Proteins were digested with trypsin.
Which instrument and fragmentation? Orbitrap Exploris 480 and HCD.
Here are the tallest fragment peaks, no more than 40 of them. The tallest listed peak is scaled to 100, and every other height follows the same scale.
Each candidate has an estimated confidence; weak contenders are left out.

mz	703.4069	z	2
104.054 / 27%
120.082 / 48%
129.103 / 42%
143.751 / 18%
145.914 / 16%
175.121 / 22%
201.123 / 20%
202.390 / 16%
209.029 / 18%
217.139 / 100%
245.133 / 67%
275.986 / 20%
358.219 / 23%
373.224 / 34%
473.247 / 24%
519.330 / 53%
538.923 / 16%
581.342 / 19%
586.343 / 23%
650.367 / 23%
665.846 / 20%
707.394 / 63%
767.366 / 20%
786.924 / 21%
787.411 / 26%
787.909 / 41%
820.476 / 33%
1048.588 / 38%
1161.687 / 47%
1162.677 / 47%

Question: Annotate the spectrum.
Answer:
- y4, 519.330
- y5 +M, 650.367
- y6 +G, 707.394
- y7 +L, 820.476
- y9 +DL, 1048.588
- y10 +L, 1161.687
- y10²⁺, 581.342
- b2 +ML, 245.133
- b3 +L, 358.219
- b4 +D, 473.247
- y1-H2O, 129.103
- a2, 217.139
- internal PFK, 373.224
- Imm-M, 104.054
- Imm-F, 120.082

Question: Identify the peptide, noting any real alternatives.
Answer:
1. MLLDLLGMPFKK (confident)